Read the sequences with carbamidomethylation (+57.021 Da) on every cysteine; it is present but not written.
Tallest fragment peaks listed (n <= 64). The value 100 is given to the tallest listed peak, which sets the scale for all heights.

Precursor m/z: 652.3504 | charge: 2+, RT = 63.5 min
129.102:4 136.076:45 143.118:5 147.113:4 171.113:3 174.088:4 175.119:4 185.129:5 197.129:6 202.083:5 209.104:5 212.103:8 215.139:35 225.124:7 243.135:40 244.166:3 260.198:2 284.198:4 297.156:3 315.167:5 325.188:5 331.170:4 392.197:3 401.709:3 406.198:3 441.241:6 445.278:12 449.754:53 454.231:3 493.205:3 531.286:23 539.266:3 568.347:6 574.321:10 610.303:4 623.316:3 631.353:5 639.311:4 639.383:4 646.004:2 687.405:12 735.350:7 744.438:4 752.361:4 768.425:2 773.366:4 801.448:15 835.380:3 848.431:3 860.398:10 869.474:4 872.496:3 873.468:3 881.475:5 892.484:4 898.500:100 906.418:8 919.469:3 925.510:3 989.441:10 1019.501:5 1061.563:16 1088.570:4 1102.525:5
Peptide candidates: {"ELYPNLEGQLK": "very strong"}
Mods: none
Precursor mass error: +3.3 ppm
Explained peaks:
129.102 4 y1-H2O
136.076 45 imm. Y
143.118 5 ?
147.113 4 y1
171.113 3 ?
174.088 4 ?
175.119 4 ?
185.129 5 ?
197.129 6 ?
202.083 5 ?
209.104 5 ?
212.103 8 internal-PN
215.139 35 a2
225.124 7 b2-H2O
243.135 40 b2
244.166 3 ?
260.198 2 y2
284.198 4 ?
297.156 3 ?
315.167 5 ?
325.188 5 internal-PNL
331.170 4 ?
392.197 3 ?
401.709 3 ?
406.198 3 b3
441.241 6 y8-NH3++
445.278 12 y4
449.754 53 y8++
454.231 3 internal-PNLE
493.205 3 ?
531.286 23 y9++
539.266 3 ?
568.347 6 ?
574.321 10 y5
610.303 4 ?
623.316 3 ?
631.353 5 ?
639.311 4 internal-PNLEGQ
639.383 4 ?
646.004 2 ?
687.405 12 y6
735.350 7 ?
744.438 4 ?
752.361 4 ?
768.425 2 ?
773.366 4 ?
801.448 15 y7
835.380 3 ?
848.431 3 ?
860.398 10 ?
869.474 4 ?
872.496 3 ?
873.468 3 ?
881.475 5 y8-NH3
892.484 4 ?
898.500 100 y8
906.418 8 ?
919.469 3 ?
925.510 3 ?
989.441 10 ?
1019.501 5 ?
1061.563 16 y9
1088.570 4 ?
1102.525 5 ?
Likely co-fragmented peptide: NSLESYAFNMK, 2+, precursor 652.30. Ions: 202.083 -> b2; 315.167 -> b3; 392.197 -> y3; 539.266 -> y4; 610.303 -> y5; 773.366 -> y6; 860.398 -> y7; 989.441 -> y8; 1102.525 -> y9

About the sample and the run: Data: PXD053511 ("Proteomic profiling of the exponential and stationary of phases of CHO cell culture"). Species: Cricetulus griseus. The sample: strain: CHO-K1GS (non-antibody producing); material: cell pellet; medium: CD FortiCHO with 4 mM L-glutamine; treatment: cycloheximide before harvest; dose: 100 µg/ml for 5 min; time: 96 h (exponential phase). The protease here was trypsin. MS instrument: Orbitrap Eclipse | fragmentation: HCD.